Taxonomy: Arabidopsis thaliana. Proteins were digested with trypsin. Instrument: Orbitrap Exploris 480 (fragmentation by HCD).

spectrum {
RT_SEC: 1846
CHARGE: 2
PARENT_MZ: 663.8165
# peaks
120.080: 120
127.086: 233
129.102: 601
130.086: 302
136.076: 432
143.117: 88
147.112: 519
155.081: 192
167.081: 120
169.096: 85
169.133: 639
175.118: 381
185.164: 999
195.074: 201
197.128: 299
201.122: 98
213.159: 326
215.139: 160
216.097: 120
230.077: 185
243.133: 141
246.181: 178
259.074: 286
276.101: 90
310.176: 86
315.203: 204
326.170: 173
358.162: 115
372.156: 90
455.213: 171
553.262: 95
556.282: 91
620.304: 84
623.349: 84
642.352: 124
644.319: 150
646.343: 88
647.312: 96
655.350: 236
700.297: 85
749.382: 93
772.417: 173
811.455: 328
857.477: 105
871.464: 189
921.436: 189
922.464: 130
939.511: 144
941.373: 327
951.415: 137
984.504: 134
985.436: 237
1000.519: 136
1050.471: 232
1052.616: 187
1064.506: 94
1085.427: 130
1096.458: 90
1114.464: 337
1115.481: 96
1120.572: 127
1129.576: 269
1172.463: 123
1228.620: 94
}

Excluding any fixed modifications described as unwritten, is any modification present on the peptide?
Yes, it bears oxidation on M7.

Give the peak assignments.
147.112 -> y1 +K; 310.176 -> y2 +Y; 553.262 -> y4 +NE; 700.297 -> y5 +M(ox); 985.436 -> y8 +GDL; 1114.464 -> y9 +E; 213.159 -> b2 +VL; 129.102 -> y1-H2O; 130.086 -> y1-NH3; 749.382 -> y6-CH4SO; 921.436 -> y8-CH4SO; 1050.471 -> y9-CH4SO; 1096.458 -> y9-H2O; 185.164 -> a2; 136.076 -> Imm-Y

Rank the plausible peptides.
VLEGDLM(ox)NEYK
Reliability: 0.99

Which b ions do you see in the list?
b2.

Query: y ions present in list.
y1, y2, y4, y5, y8 and y9.

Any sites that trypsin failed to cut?
No missed sites.

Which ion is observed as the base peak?
The ion observed at m/z 185.164 is a2. It represents the first 2 residues (VL), charge 1+, minus CO.